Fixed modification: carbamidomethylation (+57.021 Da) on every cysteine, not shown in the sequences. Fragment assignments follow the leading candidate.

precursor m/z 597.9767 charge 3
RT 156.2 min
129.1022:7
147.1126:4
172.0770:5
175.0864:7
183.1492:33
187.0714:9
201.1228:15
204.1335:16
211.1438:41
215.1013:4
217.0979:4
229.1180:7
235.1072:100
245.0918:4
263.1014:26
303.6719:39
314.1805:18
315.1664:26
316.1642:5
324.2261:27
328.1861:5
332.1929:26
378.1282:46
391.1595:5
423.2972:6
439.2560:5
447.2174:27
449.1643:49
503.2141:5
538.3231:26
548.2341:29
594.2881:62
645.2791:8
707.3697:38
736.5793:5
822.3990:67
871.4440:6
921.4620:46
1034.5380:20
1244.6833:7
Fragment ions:
235.1072 → a2
822.3990 → y7
594.2881 → y5
449.1643 → b4
921.4620 → y8
378.1282 → b3
211.1438 → internal PL
707.3697 → y6
183.1492 → internal PL-CO
548.2341 → b5
324.2261 → internal PLL
447.2174 → y4
332.1929 → y3
315.1664 → y3-NH3
538.3231 → internal PLLVD
263.1014 → b2
1034.5380 → y9
314.1805 → y3-H2O
204.1335 → y2
201.1228 → internal DI-CO
187.0714 → internal DA
645.2791 → b6
1244.6833 → y11
129.1022 → y1-H2O
229.1180 → internal DI
871.4440 → b8
423.2972 → internal VPLL
391.1595 → internal FDQ
328.1861 → internal LVD
245.0918 → b2-H2O
147.1126 → y1
215.1013 → internal VD
Putative peptide: DFDAVPLLVDIFDQGK (prob. 99%)
Calculated monoisotopic mass: 1790.9091 Da | Error: -0.4 ppm | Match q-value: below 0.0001 | Protein: Nicotinate phosphoribosyltransferase (IGS65_005590, A0AAX1K0Z5) | Position in protein: 406-421 | Taxon: Streptococcus mutans

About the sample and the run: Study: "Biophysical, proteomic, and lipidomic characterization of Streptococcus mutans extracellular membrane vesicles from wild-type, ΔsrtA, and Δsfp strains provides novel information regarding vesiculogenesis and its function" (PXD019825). The biological source of the sample is Streptococcus mutans serotype C. Sample conditions: material: cytoplasmic membrane; medium: Terleckyj defined medium; genotype: wild type. The proteins were cleaved with trypsin. Measured on Q Exactive HF.